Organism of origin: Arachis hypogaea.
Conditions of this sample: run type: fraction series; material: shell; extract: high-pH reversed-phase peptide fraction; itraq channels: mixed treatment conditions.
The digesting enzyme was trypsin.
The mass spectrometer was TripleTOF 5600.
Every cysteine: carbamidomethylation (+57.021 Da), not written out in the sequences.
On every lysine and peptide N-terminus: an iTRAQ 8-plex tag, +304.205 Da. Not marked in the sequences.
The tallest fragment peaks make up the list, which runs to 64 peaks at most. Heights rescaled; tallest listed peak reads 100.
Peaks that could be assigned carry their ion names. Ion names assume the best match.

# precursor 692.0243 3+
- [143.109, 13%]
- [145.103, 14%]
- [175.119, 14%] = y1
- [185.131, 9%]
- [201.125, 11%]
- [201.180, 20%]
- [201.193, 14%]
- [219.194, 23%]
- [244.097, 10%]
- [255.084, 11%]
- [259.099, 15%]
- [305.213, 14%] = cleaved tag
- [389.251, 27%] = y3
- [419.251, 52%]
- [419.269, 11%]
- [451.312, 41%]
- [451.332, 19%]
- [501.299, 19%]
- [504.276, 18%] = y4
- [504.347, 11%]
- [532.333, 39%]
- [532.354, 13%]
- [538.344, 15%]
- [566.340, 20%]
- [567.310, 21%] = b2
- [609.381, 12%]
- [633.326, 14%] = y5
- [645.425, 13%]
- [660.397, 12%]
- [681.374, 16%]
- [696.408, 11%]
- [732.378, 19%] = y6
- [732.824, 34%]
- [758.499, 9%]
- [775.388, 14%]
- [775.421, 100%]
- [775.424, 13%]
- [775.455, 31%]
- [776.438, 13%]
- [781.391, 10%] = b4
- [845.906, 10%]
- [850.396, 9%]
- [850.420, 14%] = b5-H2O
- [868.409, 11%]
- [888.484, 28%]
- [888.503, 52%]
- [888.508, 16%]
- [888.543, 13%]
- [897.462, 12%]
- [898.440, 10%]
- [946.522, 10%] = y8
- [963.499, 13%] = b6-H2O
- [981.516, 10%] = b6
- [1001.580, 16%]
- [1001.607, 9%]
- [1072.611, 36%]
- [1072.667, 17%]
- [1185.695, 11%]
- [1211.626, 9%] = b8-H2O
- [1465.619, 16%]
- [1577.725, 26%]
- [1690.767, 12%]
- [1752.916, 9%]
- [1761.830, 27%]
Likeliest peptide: FDVDSLFTLVEN(deam)TLR
How sure: almost certain
Formula: C87[13C]7H148N21[15N]O30 | Calculated monoisotopic mass: 2073.0937 Da | Precursor error: -20.5 ppm | Explained intensity: 16% | Bonds covered: 9 of 14 | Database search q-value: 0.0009 | Measured neutral mass: 2073.051 Da | Order not shown by the fragments: F1-D2, V3-D4, S5-L6, T8-L9, T13-L14